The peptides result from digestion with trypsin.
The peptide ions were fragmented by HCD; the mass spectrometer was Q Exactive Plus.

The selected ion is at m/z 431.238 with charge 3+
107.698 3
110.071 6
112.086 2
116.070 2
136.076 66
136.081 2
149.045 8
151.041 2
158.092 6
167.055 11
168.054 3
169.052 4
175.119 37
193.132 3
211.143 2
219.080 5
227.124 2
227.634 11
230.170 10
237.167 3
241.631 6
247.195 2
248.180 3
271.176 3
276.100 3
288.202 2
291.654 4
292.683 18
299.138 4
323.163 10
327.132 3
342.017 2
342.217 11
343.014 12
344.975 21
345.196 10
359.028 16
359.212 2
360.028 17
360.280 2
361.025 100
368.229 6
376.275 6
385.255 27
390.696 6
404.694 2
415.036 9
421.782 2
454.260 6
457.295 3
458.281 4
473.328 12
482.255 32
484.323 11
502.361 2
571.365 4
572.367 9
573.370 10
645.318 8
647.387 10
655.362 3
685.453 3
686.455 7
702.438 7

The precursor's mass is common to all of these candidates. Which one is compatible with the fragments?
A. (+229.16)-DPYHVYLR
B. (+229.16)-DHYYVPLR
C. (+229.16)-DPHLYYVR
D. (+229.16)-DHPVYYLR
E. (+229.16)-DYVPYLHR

Best fit: B

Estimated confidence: secure
Matched peaks:
- imm. H, 110.071
- imm. R-NH3, 112.086
- imm. Y, 136.076
- y1-NH3, 158.092
- y1, 175.119
- y3++, 193.132
- whole tag, 230.170
- b2++, 241.631
- y2-NH3, 271.176
- y2, 288.202
- b3++, 323.163
- b1, 345.196
- y3-NH3, 368.229
- y3, 385.255
- b4++, 404.694
- a2, 454.260
- b2, 482.255
- y4, 484.323
- b3, 645.318
- y5, 647.387